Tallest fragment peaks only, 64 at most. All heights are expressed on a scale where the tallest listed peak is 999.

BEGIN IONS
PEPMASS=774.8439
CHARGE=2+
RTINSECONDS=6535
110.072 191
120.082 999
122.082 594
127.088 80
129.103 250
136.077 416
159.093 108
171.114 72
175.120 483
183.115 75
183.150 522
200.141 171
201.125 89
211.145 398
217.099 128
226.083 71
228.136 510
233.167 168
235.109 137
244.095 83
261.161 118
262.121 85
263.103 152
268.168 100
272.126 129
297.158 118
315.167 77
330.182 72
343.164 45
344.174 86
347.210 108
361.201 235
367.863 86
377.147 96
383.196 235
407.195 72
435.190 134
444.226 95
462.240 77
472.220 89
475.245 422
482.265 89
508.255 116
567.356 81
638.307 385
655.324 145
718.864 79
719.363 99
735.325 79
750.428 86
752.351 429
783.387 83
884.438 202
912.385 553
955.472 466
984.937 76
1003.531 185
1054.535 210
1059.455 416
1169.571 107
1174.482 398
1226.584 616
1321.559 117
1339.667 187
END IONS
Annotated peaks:
| m/z | ion |
|---|---|
| 175.120 | y1 |
| 361.201 | y2 |
| 475.245 | y3 |
| 638.307 | y4 |
| 752.351 | y5 |
| 912.385 | y6 |
| 1059.455 | y7 |
| 1174.482 | y8 |
| 1321.559 | y9 |
| 228.136 | b3 |
| 344.174 | y2-NH3 |
| 735.325 | y5-NH3 |
| 472.220 | b5-H2O |
| 200.141 | a3 |
| 171.114 | internal-GI |
| 233.167 | internal-IF-CO |
| 235.109 | internal-FD-CO |
| 261.161 | internal-IF |
| 263.103 | internal-FD |
| 120.082 | immonium F |
| 136.077 | immonium Y |
| 159.093 | immonium W |
Sequence: GGIFDFC(cam)NYNWR
Assignment confidence: 99%
Mods: carbamidomethylation on C7
Molecular formula: C71H93N19O19S
Bonds covered: 9 of 11
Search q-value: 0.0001

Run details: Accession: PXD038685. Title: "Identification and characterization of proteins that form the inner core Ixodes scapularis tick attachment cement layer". The study covers Ixodes scapularis and Oryctolagus cuniculus. The study identifies proteins forming the inner core layer of Ixodes scapularis attachment cement, aiming to find targets whose disruption would prevent tick feeding. Cement was isolated by laser-capture microdissection from cryosections of rabbit skin biopsies at sites where adult female ticks had been attached for 6 h or 24 h, and proteins were identified by LC-MS/MS, with unfed tick mouthparts used for comparison. Sample details: extract: urea protein extract, trypsin digest. Protease: trypsin. Instrument: Q Exactive HF.